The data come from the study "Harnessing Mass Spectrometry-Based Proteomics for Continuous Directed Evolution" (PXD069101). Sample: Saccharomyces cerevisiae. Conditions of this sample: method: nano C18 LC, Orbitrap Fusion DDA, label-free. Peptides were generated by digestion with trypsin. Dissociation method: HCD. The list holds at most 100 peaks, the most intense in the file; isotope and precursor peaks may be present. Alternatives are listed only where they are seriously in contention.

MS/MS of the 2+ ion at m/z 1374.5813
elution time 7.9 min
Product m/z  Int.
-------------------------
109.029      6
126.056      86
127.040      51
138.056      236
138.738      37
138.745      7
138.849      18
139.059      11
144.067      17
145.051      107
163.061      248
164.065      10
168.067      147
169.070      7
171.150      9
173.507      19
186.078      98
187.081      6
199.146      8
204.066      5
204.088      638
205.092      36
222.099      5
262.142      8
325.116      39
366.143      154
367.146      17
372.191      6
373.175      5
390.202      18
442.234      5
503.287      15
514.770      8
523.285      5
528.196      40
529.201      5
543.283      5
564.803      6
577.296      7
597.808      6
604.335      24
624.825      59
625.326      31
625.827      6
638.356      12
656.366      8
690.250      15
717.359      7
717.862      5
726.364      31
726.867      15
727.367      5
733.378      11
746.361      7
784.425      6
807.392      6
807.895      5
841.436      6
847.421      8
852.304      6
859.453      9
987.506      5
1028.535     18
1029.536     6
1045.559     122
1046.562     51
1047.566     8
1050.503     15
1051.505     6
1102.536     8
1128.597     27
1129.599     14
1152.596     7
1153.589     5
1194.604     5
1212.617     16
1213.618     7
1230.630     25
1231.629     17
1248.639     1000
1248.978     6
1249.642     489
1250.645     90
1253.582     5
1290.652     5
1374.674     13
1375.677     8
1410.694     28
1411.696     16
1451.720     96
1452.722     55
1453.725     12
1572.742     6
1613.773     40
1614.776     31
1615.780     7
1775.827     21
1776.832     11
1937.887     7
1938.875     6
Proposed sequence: VVNETIQDK, glycosylated (about 1703 Da of glycan, composition uncertain) 90%
Precursor neutral mass: 2747.148 Da
Fragment annotation: 138.06 oxonium HexNAc fragment, 144.07 oxonium HexNAc fragment, 168.07 oxonium HexNAc-2H2O, 169.07 oxonium HexNAc-2H2O isotope, 186.08 oxonium HexNAc-H2O, 187.08 oxonium HexNAc-H2O isotope, 204.09 oxonium HexNAc, 205.09 oxonium HexNAc isotope, 366.14 oxonium HexHexNAc, 367.15 oxonium HexHexNAc isotope, 390.20 y(3), 503.29 y(4), 528.20 oxonium Hex2HexNAc, 529.20 oxonium Hex2HexNAc isotope, 604.34 y(5), 624.83 Y1^2+, 625.33 Y1^2+ isotope, 625.83 Y1^2+ 2nd isotope, 638.36 b(6)-H2O, 726.36 Y2^2+, 726.87 Y2^2+ isotope, 727.37 Y2^2+ 2nd isotope, 733.38 y(6), 1045.56 Y0, 1046.56 Y0 isotope, 1047.57 Y0 2nd isotope, 1248.64 Y1, 1249.64 Y1 isotope, 1250.65 Y1 2nd isotope, 1451.72 Y2, 1452.72 Y2 isotope, 1453.73 Y2 2nd isotope, 1613.77 Y3, 1614.78 Y3 isotope, 1615.78 Y3 2nd isotope, 1775.83 Y4, 1776.83 Y4 isotope